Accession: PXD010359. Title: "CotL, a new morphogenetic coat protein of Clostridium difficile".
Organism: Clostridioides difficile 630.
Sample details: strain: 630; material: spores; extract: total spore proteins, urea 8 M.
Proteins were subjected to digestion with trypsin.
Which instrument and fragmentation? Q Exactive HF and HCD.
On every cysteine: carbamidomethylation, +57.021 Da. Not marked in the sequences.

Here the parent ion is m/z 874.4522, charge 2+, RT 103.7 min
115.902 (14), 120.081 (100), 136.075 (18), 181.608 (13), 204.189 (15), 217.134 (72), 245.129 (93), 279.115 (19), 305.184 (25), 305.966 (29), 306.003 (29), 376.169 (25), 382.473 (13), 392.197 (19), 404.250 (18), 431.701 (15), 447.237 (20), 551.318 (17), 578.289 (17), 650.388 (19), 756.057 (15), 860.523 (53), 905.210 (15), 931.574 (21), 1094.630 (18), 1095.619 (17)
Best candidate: FPFMMYAPIVFVSAK
Posterior probability: 0.99
Monoisotopic mass: 1746.8877 Da | Share of listed intensity explained: 71% | Bond coverage: 9 of 14 | Protein's organism: Clostridioides difficile | Observed mass: 1746.890 Da | Order not fixed by the main ion series: F1-P2, P8-I9, S13-K15
Fragment ions: 120.081 (imm. F); 245.129 (b2); 217.134 (a2); 860.523 (y8); 376.169 (int. PFM); 305.184 (y3); 931.574 (y9); 650.388 (y6); 392.197 (b3); 279.115 (int. FM); 404.250 (y4); 1094.630 (y10); 136.075 (imm. Y); 551.318 (y5)